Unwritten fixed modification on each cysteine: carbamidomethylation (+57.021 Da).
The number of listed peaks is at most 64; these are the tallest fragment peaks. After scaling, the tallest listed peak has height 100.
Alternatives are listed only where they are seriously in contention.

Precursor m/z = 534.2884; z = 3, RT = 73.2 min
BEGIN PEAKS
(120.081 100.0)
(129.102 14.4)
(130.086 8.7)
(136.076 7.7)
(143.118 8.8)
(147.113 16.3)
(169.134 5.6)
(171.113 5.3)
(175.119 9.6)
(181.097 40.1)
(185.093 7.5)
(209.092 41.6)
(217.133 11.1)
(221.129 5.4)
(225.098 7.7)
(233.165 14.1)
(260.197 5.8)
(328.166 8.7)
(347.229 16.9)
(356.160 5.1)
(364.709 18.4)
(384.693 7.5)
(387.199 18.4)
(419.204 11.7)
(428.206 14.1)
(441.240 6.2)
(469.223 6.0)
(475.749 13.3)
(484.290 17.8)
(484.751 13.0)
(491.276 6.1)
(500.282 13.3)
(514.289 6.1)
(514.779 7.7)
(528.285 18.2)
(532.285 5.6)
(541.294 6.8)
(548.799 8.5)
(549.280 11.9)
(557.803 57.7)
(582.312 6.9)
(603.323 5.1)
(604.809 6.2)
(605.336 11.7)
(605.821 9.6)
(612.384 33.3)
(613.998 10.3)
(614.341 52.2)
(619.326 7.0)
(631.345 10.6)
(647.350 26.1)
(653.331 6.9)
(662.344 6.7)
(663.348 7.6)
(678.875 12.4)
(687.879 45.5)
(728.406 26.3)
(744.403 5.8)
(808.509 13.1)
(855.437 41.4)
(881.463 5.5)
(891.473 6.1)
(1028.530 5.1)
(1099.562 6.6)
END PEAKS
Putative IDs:
#1 EPFLSR(me2)DPFHSLK: 85%
Mods: dimethylation on R6; Elemental formula: C75H113N19O20; Calculated mass: 1599.8409 Da; Precursor error: +1.5 ppm; Explained intensity: 64%; Bond coverage: 11 of 12; Protein: Regulation of nuclear pre-mRNA domain-containing protein 2 (RPRD2, Q5VT52); Position in protein: 1425-1437; Neutral mass: 1599.843 Da
Assigned peaks: {"147.11": "y1", "260.20": "y2", "347.23": "y3", "484.29": "y4", "631.35": "y5", "728.41": "y6", "364.71": "y6^2", "514.29": "y8^2", "557.80": "y9^2", "614.34": "y10^2", "687.88": "y11^2", "491.28": "y12^3", "129.10": "y1-H2O", "130.09": "y1-NH3", "548.80": "y9-H2O^2", "549.28": "y9-NH3^2", "605.34": "y10-H2O^2", "605.82": "y10-NH3^2", "678.88": "y11-H2O^2", "209.09": "b2-H2O", "356.16": "b3-H2O", "855.44": "b7-H2O", "1099.56": "b9-H2O", "528.29": "parent-H2O^3", "225.10": "int. HS", "387.20": "int. SR(me2)D", "469.22": "int. PFHS", "500.28": "int. LSR(me2)D", "744.40": "int. PFLSR(me2)D", "120.08": "F immonium"}

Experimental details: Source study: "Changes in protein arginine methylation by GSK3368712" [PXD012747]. Biological source: Homo sapiens. Protease for the digest: trypsin. Fragmentation method: HCD.